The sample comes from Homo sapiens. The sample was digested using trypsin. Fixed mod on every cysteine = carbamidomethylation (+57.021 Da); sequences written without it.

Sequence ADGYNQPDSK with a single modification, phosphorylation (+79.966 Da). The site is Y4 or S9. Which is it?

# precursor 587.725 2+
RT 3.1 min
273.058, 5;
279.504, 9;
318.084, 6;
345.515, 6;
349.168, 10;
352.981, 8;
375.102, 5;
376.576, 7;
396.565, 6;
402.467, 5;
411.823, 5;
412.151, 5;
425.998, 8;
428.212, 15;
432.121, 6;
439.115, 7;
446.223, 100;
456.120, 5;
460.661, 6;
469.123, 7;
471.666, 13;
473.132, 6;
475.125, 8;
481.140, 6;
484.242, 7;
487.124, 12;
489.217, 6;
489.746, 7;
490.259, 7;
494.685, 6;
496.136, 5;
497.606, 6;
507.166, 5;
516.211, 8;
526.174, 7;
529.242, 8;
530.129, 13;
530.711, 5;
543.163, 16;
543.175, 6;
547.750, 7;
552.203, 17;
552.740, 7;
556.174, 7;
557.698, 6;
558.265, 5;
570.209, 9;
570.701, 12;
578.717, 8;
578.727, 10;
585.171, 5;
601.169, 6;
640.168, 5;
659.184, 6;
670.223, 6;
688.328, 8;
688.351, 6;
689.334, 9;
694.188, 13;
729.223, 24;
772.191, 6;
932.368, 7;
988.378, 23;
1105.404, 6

The modification must be on Y4, not on S9, to fit y4 at 446.223, b4 at 487.124 and b6 at 729.223. The modification is on Y4: ADGY(+79.97)NQPDSK.

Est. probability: 0.99
Annotated peaks:
* 349.168 = y3 +DSK
* 446.223 = y4 +P
* 688.328 = y6 +NQ
* 988.378 = y8 +GY(+79.97)
* 494.685 = y8^2
* 552.203 = y9^2 +D
* 487.124 = b4
* 601.169 = b5 +N
* 729.223 = b6 +Q
* 428.212 = y4-H2O
* 578.717 = precursor-H2O^2
* 530.129 = int DGY(+79.97)N
* 543.163 = int GY(+79.97)NQ